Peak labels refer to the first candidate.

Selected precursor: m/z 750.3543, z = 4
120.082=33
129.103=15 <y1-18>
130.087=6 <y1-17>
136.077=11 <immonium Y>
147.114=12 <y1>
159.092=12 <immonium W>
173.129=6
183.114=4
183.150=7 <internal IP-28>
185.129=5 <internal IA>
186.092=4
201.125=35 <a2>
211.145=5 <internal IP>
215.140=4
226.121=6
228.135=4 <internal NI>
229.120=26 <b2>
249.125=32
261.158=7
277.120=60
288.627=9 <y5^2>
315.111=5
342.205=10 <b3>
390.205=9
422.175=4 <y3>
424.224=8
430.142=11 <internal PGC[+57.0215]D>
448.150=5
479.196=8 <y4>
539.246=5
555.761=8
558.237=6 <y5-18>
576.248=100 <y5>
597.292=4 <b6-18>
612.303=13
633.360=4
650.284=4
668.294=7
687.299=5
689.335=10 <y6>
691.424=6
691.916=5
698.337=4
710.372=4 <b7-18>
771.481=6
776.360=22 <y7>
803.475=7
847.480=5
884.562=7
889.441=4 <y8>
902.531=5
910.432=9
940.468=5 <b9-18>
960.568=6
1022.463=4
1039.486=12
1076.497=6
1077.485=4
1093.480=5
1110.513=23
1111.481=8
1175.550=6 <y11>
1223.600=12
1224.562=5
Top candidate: DLIADSIETVMSAQWYDGNISIPGC[+57.0215]DK, probability 90%
PTMs: carbamidomethylation on C25
Calculated monoisotopic mass: 2997.3736 Da
Mass error: +4.8 ppm
Bond coverage: 10 of 26

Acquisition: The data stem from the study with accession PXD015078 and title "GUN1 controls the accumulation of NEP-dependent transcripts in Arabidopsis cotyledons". The sample material stems from Arabidopsis thaliana. Experimental condition: strain: Col-0; genotype: wild type; material: seedlings (cotyledons); treatment: lincomycin; time: 6 days after sowing; extract: soluble protein fraction. The digestion used trypsin. Spectra from Q Exactive.